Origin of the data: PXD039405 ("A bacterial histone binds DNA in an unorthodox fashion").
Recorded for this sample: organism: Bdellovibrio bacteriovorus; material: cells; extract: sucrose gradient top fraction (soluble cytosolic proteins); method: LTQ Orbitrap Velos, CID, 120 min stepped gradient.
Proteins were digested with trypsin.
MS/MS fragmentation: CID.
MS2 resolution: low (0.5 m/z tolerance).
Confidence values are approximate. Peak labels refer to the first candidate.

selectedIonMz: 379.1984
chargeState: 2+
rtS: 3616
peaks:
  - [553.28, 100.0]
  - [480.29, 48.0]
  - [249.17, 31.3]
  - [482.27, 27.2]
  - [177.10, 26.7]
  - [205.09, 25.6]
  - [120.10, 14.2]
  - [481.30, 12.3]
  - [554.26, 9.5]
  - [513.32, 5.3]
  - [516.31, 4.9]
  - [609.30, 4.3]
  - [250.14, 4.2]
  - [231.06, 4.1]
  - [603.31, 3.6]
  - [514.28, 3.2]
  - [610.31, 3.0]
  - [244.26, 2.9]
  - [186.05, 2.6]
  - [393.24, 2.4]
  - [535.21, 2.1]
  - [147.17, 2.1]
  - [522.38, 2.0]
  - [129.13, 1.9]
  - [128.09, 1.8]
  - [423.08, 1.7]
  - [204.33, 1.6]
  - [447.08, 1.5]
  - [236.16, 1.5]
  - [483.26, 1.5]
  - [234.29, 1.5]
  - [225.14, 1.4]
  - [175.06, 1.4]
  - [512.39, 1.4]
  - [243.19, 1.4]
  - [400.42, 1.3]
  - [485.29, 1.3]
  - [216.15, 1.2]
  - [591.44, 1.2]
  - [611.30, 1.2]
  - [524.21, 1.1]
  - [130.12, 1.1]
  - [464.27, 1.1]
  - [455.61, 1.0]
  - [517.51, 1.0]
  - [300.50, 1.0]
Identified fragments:
F immonium 120.10
y1 147.17
a2 177.10
b2 205.09
y4 482.27
y4 iso1 483.26
y5-H2O 535.21
y5 553.28
y5 iso1 554.26
Shortlist:
- GFAFTSK (99%)
Calculated mass: 756.3806 Da; Mass error: +2.1 ppm; Intensity explained: 56%; Protein: NADH-quinone oxidoreductase subunit B (nuoB, Q6MIR4); Order taken from the database: G1-F2, F4-S6